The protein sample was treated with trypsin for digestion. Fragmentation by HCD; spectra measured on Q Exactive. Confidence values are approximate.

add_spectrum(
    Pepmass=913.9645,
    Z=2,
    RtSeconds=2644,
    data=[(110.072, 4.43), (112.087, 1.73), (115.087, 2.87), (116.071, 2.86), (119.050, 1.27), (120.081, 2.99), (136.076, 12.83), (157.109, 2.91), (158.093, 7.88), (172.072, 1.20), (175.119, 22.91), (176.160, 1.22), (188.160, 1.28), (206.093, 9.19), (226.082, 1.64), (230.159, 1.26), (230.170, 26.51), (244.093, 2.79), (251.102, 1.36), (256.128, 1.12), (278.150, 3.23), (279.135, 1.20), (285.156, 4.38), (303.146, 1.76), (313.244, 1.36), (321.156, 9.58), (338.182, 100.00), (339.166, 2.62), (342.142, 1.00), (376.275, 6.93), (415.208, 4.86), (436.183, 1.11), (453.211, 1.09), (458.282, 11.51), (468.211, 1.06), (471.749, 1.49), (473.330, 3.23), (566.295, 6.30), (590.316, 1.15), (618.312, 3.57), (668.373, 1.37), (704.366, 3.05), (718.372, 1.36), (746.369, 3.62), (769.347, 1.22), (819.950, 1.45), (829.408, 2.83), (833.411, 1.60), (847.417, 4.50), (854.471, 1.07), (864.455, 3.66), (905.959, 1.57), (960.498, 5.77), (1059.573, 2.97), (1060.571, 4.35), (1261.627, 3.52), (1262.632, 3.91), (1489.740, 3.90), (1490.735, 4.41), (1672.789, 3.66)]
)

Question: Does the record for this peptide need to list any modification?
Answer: Yes. Present: a TMT 6/10/11-plex tag on the N-terminus, succinylation on K1 and carbamidomethylation on C2.

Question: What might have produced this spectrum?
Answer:
- [TMT6plex]-K[Succinyl]C[Carbamidomethyl]QTLVSDIDYR - fairly high, 90%

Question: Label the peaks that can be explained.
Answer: 112.087 = immonium R-NH3 | 136.076 = immonium Y | 157.109 = y1-H2O | 158.093 = y1-NH3 | 175.119 = y1 | 230.170 = intact tag | 321.156 = y2-NH3 | 338.182 = y2 | 436.183 = y3-NH3 | 453.211 = y3 | 458.282 = b1 | 566.295 = y4 | 590.316 = a2 | 618.312 = b2 | 718.372 = a3 | 746.369 = b3 | 829.408 = b4-H2O | 847.417 = b4 | 960.498 = b5 | 1059.573 = b6 | 1261.627 = b8 | 1262.632 = b8 iso1 | 1489.740 = b10 | 1490.735 = b10 iso1